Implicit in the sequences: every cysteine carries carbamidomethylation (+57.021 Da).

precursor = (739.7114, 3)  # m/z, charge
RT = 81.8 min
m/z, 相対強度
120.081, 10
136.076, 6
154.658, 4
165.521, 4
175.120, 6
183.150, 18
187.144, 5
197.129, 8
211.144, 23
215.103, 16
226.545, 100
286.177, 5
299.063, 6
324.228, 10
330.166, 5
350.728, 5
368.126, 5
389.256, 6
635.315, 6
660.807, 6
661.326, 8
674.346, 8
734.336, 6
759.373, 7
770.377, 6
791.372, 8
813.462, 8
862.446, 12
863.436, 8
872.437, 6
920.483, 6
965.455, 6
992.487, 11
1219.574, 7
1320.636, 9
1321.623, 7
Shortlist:
1) VDVPLILM(ox)TSFNTHEDTLR	90%
Mods: oxidation on M8 | Formula: C97H157N25O32S | Theoretical neutral mass: 2216.1147 Da | Explained intensity: 26% | Backbone bonds with an ion: 8 of 18 | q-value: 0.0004
Peak assignments:
120.081 F immonium
175.120 y1
215.103 b2
286.177 a3
324.228 int PLI
330.166 int DTL
389.256 y3
660.807 y11++
734.336 y12++
770.377 y6
965.455 b17++
1219.574 y10
1320.636 y11

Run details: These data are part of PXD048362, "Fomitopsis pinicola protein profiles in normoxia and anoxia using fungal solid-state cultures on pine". Organism: Fomitopsis pinicola. The peptides come from proteins digested with trypsin. These spectra were measured on Orbitrap Exploris 480.